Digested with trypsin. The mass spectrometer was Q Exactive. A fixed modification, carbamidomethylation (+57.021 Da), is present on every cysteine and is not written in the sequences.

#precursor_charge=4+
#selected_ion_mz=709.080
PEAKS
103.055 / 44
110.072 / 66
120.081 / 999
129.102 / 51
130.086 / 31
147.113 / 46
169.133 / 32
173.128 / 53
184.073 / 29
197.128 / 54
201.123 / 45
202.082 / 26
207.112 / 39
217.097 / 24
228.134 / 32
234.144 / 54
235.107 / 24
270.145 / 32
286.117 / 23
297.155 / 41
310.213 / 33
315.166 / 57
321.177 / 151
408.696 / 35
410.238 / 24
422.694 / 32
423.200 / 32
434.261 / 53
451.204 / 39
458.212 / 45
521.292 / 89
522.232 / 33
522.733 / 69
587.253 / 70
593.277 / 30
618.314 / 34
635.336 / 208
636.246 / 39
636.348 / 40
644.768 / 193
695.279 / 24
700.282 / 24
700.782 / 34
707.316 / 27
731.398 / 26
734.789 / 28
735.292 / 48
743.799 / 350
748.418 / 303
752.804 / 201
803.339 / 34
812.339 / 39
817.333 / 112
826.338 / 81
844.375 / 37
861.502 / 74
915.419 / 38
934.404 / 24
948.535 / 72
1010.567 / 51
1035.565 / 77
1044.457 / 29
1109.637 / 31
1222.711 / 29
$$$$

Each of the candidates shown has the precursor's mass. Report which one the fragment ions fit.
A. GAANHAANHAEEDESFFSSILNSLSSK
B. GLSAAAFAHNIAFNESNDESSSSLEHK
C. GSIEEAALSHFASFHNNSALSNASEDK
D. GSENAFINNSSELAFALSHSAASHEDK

Option A, GAANHAANHAEEDESFFSSILNSLSSK. Number of matched b and y ions: 23 for A, 3 for B, 1 for C and 3 for D.

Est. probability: 99%
Peaks accounted for:
m/z 110.072: immonium H
m/z 120.081: immonium F
m/z 129.102: y1-H2O
m/z 130.086: y1-NH3
m/z 147.113: y1
m/z 173.128: int(SI-CO)
m/z 184.073: int(NS-H2O)
m/z 201.123: int(SI)
m/z 202.082: int(NS)
m/z 207.112: int(SF-CO)
m/z 217.097: int(SF-H2O)
m/z 228.134: int(LN)
m/z 234.144: y2
m/z 235.107: int(SF)
m/z 297.155: int(LNS-H2O)
m/z 315.166: int(LNS)
m/z 321.177: y3
m/z 422.694: b9++
m/z 423.200: b9++ M+1
m/z 434.261: y4
m/z 451.204: b5
m/z 458.212: b10++
m/z 521.292: y5
m/z 522.733: b11++
m/z 587.253: b12++
m/z 593.277: b7
m/z 618.314: y6-NH3
m/z 635.336: y6
m/z 644.768: b13++
m/z 700.282: b14-H2O++
m/z 700.782: b14-NH3++
m/z 707.316: b8
m/z 731.398: y7-NH3
m/z 743.799: b15-H2O++
m/z 748.418: y7
m/z 752.804: b15++
m/z 817.333: b16-H2O++
m/z 826.338: b16++
m/z 844.375: b9
m/z 861.502: y8
m/z 915.419: b10
m/z 948.535: y9
m/z 1035.565: y10
m/z 1044.457: b11